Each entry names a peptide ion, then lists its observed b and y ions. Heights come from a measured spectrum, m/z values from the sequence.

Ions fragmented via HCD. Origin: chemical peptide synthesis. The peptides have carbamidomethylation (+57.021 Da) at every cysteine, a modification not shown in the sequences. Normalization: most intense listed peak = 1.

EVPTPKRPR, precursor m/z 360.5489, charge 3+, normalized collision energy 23
175.119 (0.01) [y1]
229.118 (0.05) [b2]
272.172 (0.01) [y2]
327.214 (0.10) [y5(2+)]
377.738 (0.06) [y6(2+)]
426.264 (1.00) [y7(2+)]
475.798 (0.01) [y8(2+)]
653.421 (0.02) [y5]

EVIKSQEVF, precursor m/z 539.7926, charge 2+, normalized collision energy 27
166.086 (1.00) [y1]
229.118 (0.18) [b2]
265.155 (0.19) [y2]
342.202 (0.03) [b3]
343.198 (0.02) [b6(2+)]
394.197 (0.01) [y3]
407.719 (0.10) [b7(2+)]
425.737 (0.02) [y7(2+)]
457.253 (0.02) [b8(2+)]
470.297 (0.02) [b4]
557.329 (0.02) [b5]
609.288 (0.01) [y5]
685.388 (0.22) [b6]
737.383 (0.12) [y6]
814.430 (0.79) [b7]
850.467 (0.26) [y7]
913.499 (0.25) [b8]
949.535 (0.01) [y8]

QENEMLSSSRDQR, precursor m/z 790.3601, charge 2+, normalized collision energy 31
175.119 (0.06) [y1]
258.108 (0.02) [b2]
303.178 (1.00) [y2]
418.204 (0.02) [y3]
474.746 (0.01) [y8(2+)]
540.267 (0.07) [y9(2+)]
661.810 (0.12) [y11(2+)]
835.402 (0.04) [y7]
1277.543 (0.57) [b11]
1405.601 (0.02) [b12]

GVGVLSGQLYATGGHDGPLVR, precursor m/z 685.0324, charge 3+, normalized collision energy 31
157.097 (0.42) [b2]
175.119 (0.42) [y1]
214.119 (0.69) [b3]
313.187 (0.50) [b4]
426.271 (0.10) [b5]
504.765 (0.17) [y10(2+)]
513.303 (0.09) [b6]
540.283 (0.18) [y11(2+)]
541.346 (0.54) [y5]
621.815 (0.57) [y12(2+)]
656.373 (0.19) [y6]
678.357 (0.30) [y13(2+)]
742.386 (0.12) [y14(2+)]
770.897 (0.56) [y15(2+)]
793.432 (0.15) [y7]
814.413 (1.00) [y16(2+)]
850.453 (0.13) [y8]
870.955 (0.83) [y17(2+)]
907.474 (0.51) [y9]
920.489 (0.17) [y18(2+)]
949.000 (0.24) [y19(2+)]
1008.522 (0.43) [y10]
1079.559 (0.41) [y11]
1242.623 (0.36) [y12]
1355.707 (0.11) [y13]

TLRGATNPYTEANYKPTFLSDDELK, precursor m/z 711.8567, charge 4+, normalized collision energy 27
147.113 (0.03) [y1]
260.197 (0.07) [y2]
357.698 (0.12) [b7(2+)]
389.239 (0.02) [y3]
406.225 (0.41) [b8(2+)]
410.208 (0.02) [y7(2+)]
483.743 (0.01) [y8(2+)]
487.756 (0.05) [b9(2+)]
504.266 (0.04) [y4]
538.280 (0.13) [b10(2+)]
582.793 (0.09) [y10(2+)]
600.346 (0.06) [b6]
602.801 (0.01) [b11(2+)]
619.293 (0.03) [y5]
638.320 (0.03) [b12(2+)]
646.840 (0.06) [y11(2+)]
706.325 (0.23) [y6]
711.013 (0.21) [y18(3+)]
714.389 (1.00) [b7]
728.372 (0.02) [y12(2+)]
776.873 (0.04) [b14(2+)]
785.393 (0.18) [y13(2+)]
819.396 (0.10) [b22(3+)]
819.409 (0.10) [y7]
820.912 (0.27) [y14(2+)]
877.429 (0.02) [y23(3+)]
885.433 (0.27) [y15(2+)]
935.957 (0.98) [y16(2+)]
939.971 (0.02) [b17(2+)]
966.478 (0.03) [y8]
974.505 (0.09) [b9]
1013.505 (0.03) [b18(2+)]
1017.489 (0.11) [y17(2+)]
1066.015 (0.10) [y18(2+)]
1067.526 (0.06) [y9]
1075.553 (0.03) [b10]
1164.578 (0.27) [y10]
1292.673 (0.03) [y11]

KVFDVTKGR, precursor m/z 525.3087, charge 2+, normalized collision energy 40
175.119 (0.85) [y1]
228.171 (0.10) [b2]
231.145 (0.07) [y4(2+)]
232.140 (0.07) [y2]
338.193 (0.04) [y6(2+)]
360.235 (0.06) [y3]
375.239 (0.05) [b3]
411.727 (0.09) [y7(2+)]
461.283 (0.20) [y4]
490.266 (0.05) [b4]
560.352 (0.47) [y5]
675.378 (0.35) [y6]
822.447 (1.00) [y7]
921.515 (0.39) [y8]